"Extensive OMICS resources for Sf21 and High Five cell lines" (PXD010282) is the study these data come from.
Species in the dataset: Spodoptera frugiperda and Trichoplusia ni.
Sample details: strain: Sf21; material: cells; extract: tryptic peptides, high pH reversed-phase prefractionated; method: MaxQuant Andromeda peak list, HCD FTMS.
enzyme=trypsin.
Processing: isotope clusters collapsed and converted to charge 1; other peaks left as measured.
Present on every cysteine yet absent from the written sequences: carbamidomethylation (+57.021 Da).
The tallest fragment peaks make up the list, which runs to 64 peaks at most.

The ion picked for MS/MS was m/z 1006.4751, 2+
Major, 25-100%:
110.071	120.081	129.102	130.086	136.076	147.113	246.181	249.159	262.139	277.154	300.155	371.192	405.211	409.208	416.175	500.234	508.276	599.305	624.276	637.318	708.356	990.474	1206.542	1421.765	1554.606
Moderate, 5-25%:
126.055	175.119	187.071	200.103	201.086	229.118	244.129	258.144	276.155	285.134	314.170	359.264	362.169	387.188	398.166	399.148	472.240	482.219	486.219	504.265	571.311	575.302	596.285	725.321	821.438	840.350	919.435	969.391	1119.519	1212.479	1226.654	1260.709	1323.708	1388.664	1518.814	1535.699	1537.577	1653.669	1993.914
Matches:
#1 (pyro)-QLDFHTDENENNNVIVK, very likely
Modified residues: cyclisation to pyroglutamate on the N-terminus | Formula: C86H130N24O32 | Calculated monoisotopic mass: 2010.9283 Da | Precursor mass error: +3.7 ppm | Matched intensity: 29%
Assigned peaks: 110.071 -> imm. H; 120.081 -> imm. F; 129.102 -> y1-H2O; 130.086 -> y1-NH3; 147.113 -> y1; 246.181 -> y2; 359.264 -> y3; 596.285 -> a5; 624.276 -> b5; 725.321 -> b6; 840.350 -> b7; 969.391 -> b8; 1212.479 -> b10; 1388.664 -> y12; 1537.577 -> b13-NH3; 1554.606 -> b13; 1653.669 -> b14